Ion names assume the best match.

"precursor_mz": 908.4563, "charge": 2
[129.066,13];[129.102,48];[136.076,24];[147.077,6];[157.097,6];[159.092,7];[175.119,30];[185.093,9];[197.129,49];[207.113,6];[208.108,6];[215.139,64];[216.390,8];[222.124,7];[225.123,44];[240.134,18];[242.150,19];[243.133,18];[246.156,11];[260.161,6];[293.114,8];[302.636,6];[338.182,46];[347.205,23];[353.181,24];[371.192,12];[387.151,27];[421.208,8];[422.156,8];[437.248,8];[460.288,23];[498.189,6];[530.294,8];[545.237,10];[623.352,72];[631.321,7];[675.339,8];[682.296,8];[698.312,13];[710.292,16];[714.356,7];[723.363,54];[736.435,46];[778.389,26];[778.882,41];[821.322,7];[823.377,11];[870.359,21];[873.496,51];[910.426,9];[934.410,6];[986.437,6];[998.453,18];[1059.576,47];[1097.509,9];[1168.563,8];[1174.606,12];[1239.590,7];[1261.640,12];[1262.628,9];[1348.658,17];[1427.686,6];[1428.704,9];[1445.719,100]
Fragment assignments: 175.119 -> y1; 246.156 -> y2; 347.205 -> y3; 460.288 -> y4; 623.352 -> y5; 736.435 -> y6; 873.496 -> y7; 437.248 -> y7^2; 1059.576 -> y8; 530.294 -> y8^2; 1174.606 -> y9; 1261.640 -> y10; 631.321 -> y10^2; 1348.658 -> y11; 1445.719 -> y12; 723.363 -> y12^2; 243.133 -> b2; 371.192 -> b3; 1428.704 -> y12-NH3; 714.356 -> y12-H2O^2; 778.389 -> y13-H2O^2; 778.882 -> y13-NH3^2; 225.123 -> b2-H2O; 353.181 -> b3-H2O; 215.139 -> a2; 157.097 -> internal PS-CO; 185.093 -> internal PS; 242.150 -> internal LQ; 387.151 -> internal PSSD; 710.292 -> internal PSSDWH; 136.076 -> imm(Y); 159.092 -> imm(W)
Best match: ELQPSSDWHIYLTAR
Estimated probability: 0.99
Chemical formula: C82H122N22O25; Precursor error: +1.6 ppm; Share of listed intensity explained: 68%; Bonds covered: 13 of 14; Protein: carbonyl reductase (NADPH) (EmuJ_000115300, A0A087VYI8); Position in protein: 24-38; Organism: Echinococcus multilocularis; Measured neutral mass: 1814.898 Da
Probably mixed in: EKYEELYGETLEAAVKGDTSGDYR (3+, m/z 908.43): 338.182 -> y2; 421.208 -> b3; 698.312 -> y6; 870.359 -> y8; 998.453 -> y9; 1168.563 -> y11; 1239.590 -> y12

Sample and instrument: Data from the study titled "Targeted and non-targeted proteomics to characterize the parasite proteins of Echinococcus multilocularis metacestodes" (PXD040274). Sample origin: Echinococcus multilocularis. The sample: material: metacestode vesicle tissue; method: nanoLC C18, Q Exactive, data-dependent label-free. Proteins were cut into peptides with trypsin. The peptide ions were fragmented by HCD.